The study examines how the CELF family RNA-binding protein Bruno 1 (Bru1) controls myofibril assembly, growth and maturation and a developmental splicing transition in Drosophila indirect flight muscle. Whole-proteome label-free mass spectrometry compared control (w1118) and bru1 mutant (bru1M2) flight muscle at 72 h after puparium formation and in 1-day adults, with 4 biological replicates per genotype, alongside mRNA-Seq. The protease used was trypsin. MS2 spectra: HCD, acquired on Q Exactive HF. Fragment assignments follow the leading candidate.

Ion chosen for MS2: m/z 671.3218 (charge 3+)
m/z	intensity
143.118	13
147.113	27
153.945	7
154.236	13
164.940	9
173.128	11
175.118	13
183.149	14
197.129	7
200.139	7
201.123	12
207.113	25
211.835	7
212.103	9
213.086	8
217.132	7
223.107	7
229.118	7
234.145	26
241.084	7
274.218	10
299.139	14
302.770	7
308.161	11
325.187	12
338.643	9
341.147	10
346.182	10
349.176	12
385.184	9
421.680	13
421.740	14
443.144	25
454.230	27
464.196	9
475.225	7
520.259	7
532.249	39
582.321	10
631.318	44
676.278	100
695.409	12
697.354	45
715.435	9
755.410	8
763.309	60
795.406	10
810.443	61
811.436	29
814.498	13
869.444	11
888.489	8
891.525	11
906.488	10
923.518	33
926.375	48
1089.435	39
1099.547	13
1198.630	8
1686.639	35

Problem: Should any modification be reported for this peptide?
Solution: No, nothing to report.

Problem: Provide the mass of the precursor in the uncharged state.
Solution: 2010.944 Da, calculated as (m/z − 1.00728) × 3.

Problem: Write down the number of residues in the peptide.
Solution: Residues: 17.

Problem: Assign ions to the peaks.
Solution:
m/z 147.113: y1 +K
m/z 234.145: y2 +S
m/z 349.176: y3 +D
m/z 464.196: y4 +D
m/z 676.278: y6 +PD
m/z 338.643: y6++
m/z 763.309: y7 +S
m/z 926.375: y8 +Y
m/z 1089.435: y9 +Y
m/z 229.118: b2 +DL
m/z 697.354: b6
m/z 810.443: b7 +L
m/z 923.518: b8 +L
m/z 906.488: b8-NH3
m/z 201.123: a2
m/z 213.086: internal-PD
m/z 341.147: internal-PEN
m/z 443.144: internal-PDDD
m/z 454.230: internal-PENL

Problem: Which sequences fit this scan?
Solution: DLKPENLLYYSPDDDSK (confident, 99%)